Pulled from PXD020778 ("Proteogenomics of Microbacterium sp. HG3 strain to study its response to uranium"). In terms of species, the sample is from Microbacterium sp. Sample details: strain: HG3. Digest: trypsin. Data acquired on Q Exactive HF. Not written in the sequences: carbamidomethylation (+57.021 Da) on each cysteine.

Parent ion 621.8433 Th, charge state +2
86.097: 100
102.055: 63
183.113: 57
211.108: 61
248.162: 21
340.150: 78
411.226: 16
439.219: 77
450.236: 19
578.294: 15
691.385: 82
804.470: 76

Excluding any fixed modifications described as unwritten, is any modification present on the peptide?
Yes, the peptide has cyclisation to pyroglutamate on the N-terminus.

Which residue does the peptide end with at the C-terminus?
Lysine (K).

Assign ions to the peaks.
86.097 (imm. L/I) | 691.385 (y6) | 340.150 (b3) | 439.219 (b4) | 804.470 (y7) | 102.055 (imm. E) | 211.108 (b2) | 183.113 (a2) | 248.162 (y2) | 450.236 (y4) | 411.226 (a4) | 578.294 (y5)

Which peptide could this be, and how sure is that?
[-17.0265]-QVEVILQAMTK (confidence 0.99)

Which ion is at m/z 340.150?
For m/z 340.150, the assignment is b3: the first 3 residues (QVE), charge 1+.

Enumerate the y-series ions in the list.
y2, y4, y5, y6 and y7.

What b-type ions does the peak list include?
b2, b3 and b4.

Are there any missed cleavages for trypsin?
It has none.